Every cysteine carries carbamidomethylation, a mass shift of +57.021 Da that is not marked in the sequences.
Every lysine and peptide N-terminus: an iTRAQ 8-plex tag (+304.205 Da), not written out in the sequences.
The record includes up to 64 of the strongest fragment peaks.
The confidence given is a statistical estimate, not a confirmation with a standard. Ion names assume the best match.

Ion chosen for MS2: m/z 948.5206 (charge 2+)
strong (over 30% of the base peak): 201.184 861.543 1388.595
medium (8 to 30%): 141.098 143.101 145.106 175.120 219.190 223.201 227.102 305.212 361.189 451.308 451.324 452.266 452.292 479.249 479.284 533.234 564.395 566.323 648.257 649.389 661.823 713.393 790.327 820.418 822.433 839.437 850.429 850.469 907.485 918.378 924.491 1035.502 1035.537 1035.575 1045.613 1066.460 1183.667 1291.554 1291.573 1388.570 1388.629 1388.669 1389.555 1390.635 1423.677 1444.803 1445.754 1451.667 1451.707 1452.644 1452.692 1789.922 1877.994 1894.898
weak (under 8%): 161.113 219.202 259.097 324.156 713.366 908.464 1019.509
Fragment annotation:
305.212 whole tag
451.324 y1
564.395 y2
566.323 b2
713.393 b3
861.543 y5
907.485 b5
1035.537 b6
1183.667 y8
1444.803 y10
1445.754 b10
Match: FNFHGQPAELK
Estimated confidence: 99%
Chemical formula: C74[13C]14H134N22[15N]2O22 | Calculated monoisotopic mass: 1895.0515 Da | Mass error: -13.1 ppm | Cleavages seen: 7 of 10 | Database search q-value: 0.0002

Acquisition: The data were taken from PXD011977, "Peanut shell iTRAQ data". The sample was taken from Arachis hypogaea. The sample: run type: fraction series; material: shell; extract: high-pH reversed-phase peptide fraction; itraq channels: mixed treatment conditions. The protein sample was treated with trypsin for digestion. Spectra were acquired on TripleTOF 5600.